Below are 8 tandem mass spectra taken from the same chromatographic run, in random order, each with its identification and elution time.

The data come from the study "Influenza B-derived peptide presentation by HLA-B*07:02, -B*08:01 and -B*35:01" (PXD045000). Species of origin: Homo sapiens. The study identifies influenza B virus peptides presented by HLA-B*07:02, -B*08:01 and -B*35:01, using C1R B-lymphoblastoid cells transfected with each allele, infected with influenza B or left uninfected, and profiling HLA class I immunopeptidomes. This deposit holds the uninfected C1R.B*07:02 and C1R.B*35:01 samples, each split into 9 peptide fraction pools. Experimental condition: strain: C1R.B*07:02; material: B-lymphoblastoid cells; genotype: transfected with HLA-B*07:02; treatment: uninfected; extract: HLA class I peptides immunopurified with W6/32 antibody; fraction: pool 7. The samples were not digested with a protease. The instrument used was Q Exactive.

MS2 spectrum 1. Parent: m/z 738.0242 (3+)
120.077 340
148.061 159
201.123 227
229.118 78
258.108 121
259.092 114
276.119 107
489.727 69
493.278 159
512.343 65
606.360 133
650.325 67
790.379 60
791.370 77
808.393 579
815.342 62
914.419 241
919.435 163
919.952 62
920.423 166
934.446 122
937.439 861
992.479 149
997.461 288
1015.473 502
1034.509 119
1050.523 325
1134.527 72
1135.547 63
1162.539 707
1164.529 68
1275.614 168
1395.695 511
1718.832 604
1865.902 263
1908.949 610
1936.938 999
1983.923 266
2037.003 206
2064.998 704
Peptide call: DLDADREVTFLEASRFAQE
Match confidence: 0.99
Fragment annotation:
1936.938 → b17
937.439 → y8
1162.539 → b10
2064.998 → b18
1908.949 → a17
1718.832 → b15
808.393 → y7
1015.473 → b9
1050.523 → y9
997.461 → b9-H2O
1983.923 → y17
1865.902 → b16
914.419 → b8
201.123 → a2
2037.003 → a18
1275.614 → b11
919.435 → y8-H2O
148.061 → y1
992.479 → y17²⁺
258.108 → y2-H2O
259.092 → y2-NH3
276.119 → y2
229.118 → b2
791.370 → y7-NH3
650.325 → y5
790.379 → y7-H2O
Elution time: 63.5 minutes

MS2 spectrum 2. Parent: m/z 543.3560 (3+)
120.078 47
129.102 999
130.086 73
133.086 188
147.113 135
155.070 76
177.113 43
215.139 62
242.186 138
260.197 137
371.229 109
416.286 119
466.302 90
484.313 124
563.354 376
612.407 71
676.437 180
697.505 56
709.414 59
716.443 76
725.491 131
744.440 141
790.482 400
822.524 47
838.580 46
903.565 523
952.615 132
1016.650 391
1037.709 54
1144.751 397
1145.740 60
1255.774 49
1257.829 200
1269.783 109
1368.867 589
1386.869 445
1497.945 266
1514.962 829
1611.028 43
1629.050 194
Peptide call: LKEIKILNIFGVIK
Match confidence: 0.99
Fragment annotation:
129.102 → y1-H2O
1514.962 → y13
1368.867 → b12
903.565 → y8
1386.869 → y12
790.482 → y7
1144.751 → y10
1016.650 → y9
563.354 → y5
1497.945 → y13-NH3
1257.829 → y11
676.437 → y6
242.186 → b2
260.197 → y2
147.113 → y1
952.615 → b8
725.491 → b6
484.313 → b4
416.286 → y4
1269.783 → b11
371.229 → b3
466.302 → b4-H2O
130.086 → y1-NH3
612.407 → b5
838.580 → b7
177.113 → b3-H2O²⁺
Elution time: 58.3 minutes

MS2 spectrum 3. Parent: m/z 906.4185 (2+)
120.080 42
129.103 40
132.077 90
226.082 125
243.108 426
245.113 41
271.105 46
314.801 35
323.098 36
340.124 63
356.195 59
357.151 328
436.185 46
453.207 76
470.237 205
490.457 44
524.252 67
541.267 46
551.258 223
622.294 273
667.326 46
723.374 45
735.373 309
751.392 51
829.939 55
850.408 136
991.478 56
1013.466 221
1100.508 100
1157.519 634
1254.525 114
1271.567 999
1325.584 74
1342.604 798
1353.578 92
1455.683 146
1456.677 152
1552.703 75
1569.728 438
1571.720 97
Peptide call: NQNLANGSYDLANRDF
Match confidence: 0.99
Fragment annotation:
1271.567 → y11
1342.604 → y12
1157.519 → y10
1569.728 → y14
243.108 → b2
357.151 → b3
735.373 → y6
622.294 → y5
551.258 → y4
1013.466 → y8
470.237 → b4
1456.677 → y13 isotope
1455.683 → y13
850.408 → y7
226.082 → b2-NH3
1254.525 → y11-NH3
1100.508 → y9
453.207 → b4-NH3
1552.703 → y14-NH3
1325.584 → y12-NH3
524.252 → b5-NH3
340.124 → b3-NH3
356.195 → internal QNL
541.267 → b5
120.080 → imm(F)
Elution time: 47.3 minutes

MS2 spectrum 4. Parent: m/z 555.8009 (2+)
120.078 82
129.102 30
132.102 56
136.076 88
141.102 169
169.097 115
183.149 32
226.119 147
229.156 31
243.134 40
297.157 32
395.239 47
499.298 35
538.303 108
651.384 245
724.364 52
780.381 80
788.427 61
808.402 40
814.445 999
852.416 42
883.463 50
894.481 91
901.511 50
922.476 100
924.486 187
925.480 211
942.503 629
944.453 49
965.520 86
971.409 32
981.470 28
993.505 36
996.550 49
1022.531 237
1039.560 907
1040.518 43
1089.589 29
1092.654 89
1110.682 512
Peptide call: APQYLRTYV
Match confidence: 0.99
Fragment annotation:
814.445 → y6
1039.560 → y8
942.503 → y7
651.384 → y5
1022.531 → y8-NH3
925.480 → y7-NH3
924.486 → y7-H2O
141.102 → a2
226.119 → internal PQ
169.097 → b2
538.303 → y4
136.076 → imm(Y)
965.520 → a8
993.505 → b8
297.157 → b3
Elution time: 41.0 minutes

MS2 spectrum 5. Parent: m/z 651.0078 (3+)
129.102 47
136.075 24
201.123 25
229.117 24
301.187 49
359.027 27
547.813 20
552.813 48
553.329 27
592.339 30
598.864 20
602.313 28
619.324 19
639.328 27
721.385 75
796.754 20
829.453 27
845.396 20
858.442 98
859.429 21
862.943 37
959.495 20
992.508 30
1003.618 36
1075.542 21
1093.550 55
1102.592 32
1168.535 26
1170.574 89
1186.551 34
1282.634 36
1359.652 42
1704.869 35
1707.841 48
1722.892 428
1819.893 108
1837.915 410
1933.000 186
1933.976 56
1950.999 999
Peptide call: IDSFRPLYTHEYKGPK
Match confidence: 0.99
Fragment annotation:
1950.999 → precursor
1722.892 → y14
1837.915 → y15
1819.893 → y15-H2O
858.442 → y7
721.385 → y6
1093.550 → b9
301.187 → y3
1707.841 → b14
129.102 → y1-H2O
1359.652 → b11
1704.869 → y14-H2O
592.339 → y5
992.508 → b8
829.453 → b7
201.123 → a2
229.117 → b2
136.075 → imm(Y)
1075.542 → b9-H2O
959.495 → y8
619.324 → b5
Elution time: 31.4 minutes

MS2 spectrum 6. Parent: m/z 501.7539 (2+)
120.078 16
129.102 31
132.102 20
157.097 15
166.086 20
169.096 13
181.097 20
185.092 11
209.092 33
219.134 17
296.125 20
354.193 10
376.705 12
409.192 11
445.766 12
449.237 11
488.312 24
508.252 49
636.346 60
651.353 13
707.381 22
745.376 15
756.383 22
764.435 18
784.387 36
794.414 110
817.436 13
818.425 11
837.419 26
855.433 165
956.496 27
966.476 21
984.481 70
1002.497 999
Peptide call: (-17.03)-QPSAKREGF
Match confidence: 0.99
Fragment annotation:
1002.497 → precursor
794.414 → y7
636.346 → y5
508.252 → y4
209.092 → b2
837.419 → b8
707.381 → y6
166.086 → y1
181.097 → a2
296.125 → b3
651.353 → b6
354.193 → y6²⁺
Elution time: 27.2 minutes

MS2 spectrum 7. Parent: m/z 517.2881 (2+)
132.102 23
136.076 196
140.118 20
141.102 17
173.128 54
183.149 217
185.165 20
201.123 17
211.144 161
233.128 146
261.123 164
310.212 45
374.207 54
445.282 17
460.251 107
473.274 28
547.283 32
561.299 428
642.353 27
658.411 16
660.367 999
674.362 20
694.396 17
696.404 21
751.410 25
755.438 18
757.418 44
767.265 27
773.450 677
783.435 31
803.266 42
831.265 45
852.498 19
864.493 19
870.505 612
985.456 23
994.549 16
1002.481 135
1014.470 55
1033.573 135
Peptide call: YPIVTGRDL
Match confidence: 0.99
Fragment annotation:
660.367 → y6
773.450 → y7
870.505 → y8
561.299 → y5
183.149 → internal PI-CO
136.076 → imm(Y)
261.123 → b2
211.144 → internal PI
233.128 → a2
1033.573 → precursor
460.251 → y4
173.128 → internal VT-CO
374.207 → b3
310.212 → internal PIV
473.274 → b4
642.353 → y6-H2O
132.102 → y1
852.498 → y8-H2O
755.438 → y7-H2O
201.123 → internal VT
445.282 → a4
Elution time: 41.3 minutes

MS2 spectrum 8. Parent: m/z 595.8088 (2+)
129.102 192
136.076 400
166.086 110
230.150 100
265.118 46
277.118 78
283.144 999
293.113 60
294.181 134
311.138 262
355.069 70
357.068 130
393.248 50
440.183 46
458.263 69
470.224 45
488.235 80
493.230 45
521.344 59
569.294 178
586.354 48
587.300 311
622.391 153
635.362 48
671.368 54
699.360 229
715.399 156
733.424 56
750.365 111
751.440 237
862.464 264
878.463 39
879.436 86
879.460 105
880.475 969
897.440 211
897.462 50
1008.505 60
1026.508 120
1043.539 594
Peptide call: FYEETKVKF
Match confidence: 0.99
Fragment annotation:
283.144 → a2
880.475 → y7
1043.539 → y8
136.076 → imm(Y)
587.300 → precursor-NH3²⁺
862.464 → y7-H2O
311.138 → b2
751.440 → y6
897.440 → b7
622.391 → y5
294.181 → y2
1026.508 → y8-NH3
166.086 → y1
230.150 → internal TK
488.235 → internal EETK
458.263 → internal ETKV
293.113 → internal YE
1008.505 → b8-NH3
521.344 → y4
733.424 → y6-H2O
393.248 → y3
265.118 → internal YE-CO
440.183 → b3
Elution time: 35.0 minutes